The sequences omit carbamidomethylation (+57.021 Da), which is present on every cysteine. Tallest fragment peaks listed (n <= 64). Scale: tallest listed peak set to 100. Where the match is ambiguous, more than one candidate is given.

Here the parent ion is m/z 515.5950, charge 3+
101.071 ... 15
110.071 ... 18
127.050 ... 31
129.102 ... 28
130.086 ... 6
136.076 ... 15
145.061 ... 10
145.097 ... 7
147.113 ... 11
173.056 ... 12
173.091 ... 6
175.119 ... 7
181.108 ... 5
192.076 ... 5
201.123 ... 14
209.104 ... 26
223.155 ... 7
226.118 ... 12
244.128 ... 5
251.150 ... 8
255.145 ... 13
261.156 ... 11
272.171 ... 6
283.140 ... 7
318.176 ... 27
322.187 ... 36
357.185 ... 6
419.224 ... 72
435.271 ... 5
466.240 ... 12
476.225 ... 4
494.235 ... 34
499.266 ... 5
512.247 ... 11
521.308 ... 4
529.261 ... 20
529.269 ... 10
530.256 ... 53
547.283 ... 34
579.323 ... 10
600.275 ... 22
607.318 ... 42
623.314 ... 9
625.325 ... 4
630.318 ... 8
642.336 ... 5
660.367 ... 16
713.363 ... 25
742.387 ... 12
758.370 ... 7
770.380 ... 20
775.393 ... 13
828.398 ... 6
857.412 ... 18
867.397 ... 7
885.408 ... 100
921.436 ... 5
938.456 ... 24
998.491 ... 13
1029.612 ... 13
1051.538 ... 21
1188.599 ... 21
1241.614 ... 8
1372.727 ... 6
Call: GDIAHIYDIQTGNK [99%]
PTMs: none | Molecular formula: C67H105N19O23 | Calculated mass: 1543.7631 Da
Labelled peaks: 101.071 Imm-Q, 110.071 Imm-H, 129.102 y1-H2O, 130.086 y1-NH3, 136.076 Imm-Y, 145.061 a2, 147.113 y1, 173.056 b2, 181.108 internal-AH-CO, 209.104 internal-AH, 223.155 internal-HI-CO, 244.128 y2-NH3, 251.150 internal-HI, 261.156 y2, 318.176 y3, 322.187 internal-IAH, 419.224 y4, 435.271 internal-IAHI, 466.240 a5, 476.225 b5-H2O, 494.235 b5, 529.269 y5-H2O, 530.256 y5-NH3, 547.283 y5, 579.323 a6, 607.318 b6, 630.318 y11++, 660.367 y6, 742.387 a7, 758.370 y7-NH3, 770.380 b7, 775.393 y7, 857.412 a8, 867.397 b8-H2O, 885.408 b8, 921.436 y8-NH3, 938.456 y8, 998.491 b9, 1051.538 y9, 1188.599 y10, 1372.727 y12

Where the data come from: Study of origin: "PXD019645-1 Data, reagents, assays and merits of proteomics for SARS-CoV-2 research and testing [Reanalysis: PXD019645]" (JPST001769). Proteolysis: trypsin. The experiment used Orbitrap Fusion Lumos as its mass spectrometer.